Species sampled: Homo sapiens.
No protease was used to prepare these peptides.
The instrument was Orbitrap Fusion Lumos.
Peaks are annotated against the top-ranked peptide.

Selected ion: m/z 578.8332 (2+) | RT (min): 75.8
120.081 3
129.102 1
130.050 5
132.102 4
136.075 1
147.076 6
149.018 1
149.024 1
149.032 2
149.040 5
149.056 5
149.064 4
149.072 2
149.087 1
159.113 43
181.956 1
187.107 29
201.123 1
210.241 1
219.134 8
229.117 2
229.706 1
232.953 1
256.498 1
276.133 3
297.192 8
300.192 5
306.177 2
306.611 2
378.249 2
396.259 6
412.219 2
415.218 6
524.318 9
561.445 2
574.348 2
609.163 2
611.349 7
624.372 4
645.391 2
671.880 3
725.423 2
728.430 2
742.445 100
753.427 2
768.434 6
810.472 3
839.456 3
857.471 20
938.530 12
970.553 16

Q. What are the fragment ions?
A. 132.102 [y1]; 219.134 [y2]; 645.391 [y6]; 742.445 [y7]; 857.471 [y8]; 970.553 [y9]; 187.107 [b2]; 300.192 [b3]; 415.218 [b4]; 810.472 [b8]; 938.530 [b9]; 201.123 [y2-H2O]; 725.423 [y7-NH3]; 839.456 [y8-H2O]; 159.113 [a2]; 229.117 [LD internal]; 297.192 [PAK internal]; 396.259 [PAKV internal]; 412.219 [DPAK internal]; 524.318 [PAKVQ internal]; 611.349 [PAKVQS internal]

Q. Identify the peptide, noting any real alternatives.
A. SVLDPAKVQSL
P(correct): 0.99
Lower-ranked matches: n/a

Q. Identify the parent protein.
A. Sulfiredoxin-1 (SRXN1, Q9BYN0), residues 55 to 65.